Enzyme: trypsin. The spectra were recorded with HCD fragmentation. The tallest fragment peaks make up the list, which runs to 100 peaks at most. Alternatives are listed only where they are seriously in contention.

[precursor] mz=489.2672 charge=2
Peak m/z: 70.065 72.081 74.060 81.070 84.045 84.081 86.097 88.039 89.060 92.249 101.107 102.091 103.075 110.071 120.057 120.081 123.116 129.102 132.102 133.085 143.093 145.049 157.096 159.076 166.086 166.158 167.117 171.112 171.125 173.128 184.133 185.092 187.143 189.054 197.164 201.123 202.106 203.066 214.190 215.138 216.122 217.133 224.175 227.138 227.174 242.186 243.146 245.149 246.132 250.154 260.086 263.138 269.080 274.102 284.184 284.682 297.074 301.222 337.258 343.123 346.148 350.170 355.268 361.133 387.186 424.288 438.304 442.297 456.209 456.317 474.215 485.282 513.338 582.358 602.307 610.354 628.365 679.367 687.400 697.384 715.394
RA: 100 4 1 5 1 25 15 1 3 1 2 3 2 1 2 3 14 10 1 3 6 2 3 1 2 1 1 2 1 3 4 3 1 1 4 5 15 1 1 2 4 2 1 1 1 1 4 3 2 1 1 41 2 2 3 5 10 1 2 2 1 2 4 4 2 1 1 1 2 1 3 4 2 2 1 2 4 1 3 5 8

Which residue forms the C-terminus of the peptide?
Residue: phenylalanine (F).

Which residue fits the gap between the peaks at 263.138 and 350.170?
Measured gap 87.032 versus residue mass 87.032: a match to serine (S).

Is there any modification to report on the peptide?
None to report.

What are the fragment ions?
70.07 → imm(P)
74.06 → imm(T)
84.08 → imm(K-NH3)
86.10 → imm(L/I)
88.04 → imm(D)
101.11 → a1+
120.08 → imm(F)
157.10 → internal SP-CO
159.08 → internal TG
166.09 → y1+
185.09 → internal SP
187.14 → internal LT-CO
203.07 → internal DS
214.19 → a2+
215.14 → internal LT
224.18 → b2-H2O+
227.17 → internal LL
242.19 → b2+
260.09 → internal GDS
263.14 → y2+
274.10 → internal TGD
337.26 → b3-H2O+
350.17 → y3+
355.27 → b3+
361.13 → internal TGDS
387.19 → internal LTGD
438.30 → b4-H2O+
456.32 → b4+
513.34 → b5+
610.35 → b6-H2O+
628.37 → b6+
687.40 → a7+
697.38 → b7-H2O+
715.39 → b7+

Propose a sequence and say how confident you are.
KLLTGDSPF
Estimated confidence: almost certain

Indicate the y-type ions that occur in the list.
y1, y2 and y3.

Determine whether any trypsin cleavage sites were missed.
1 left uncut: after K1.

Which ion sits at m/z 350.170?
The peak at m/z 350.170 belongs to y3+, i.e. the last 3 residues (SPF), charge 1+.

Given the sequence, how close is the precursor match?
The theoretical m/z is 489.2687, which gives an error of -3.2 ppm.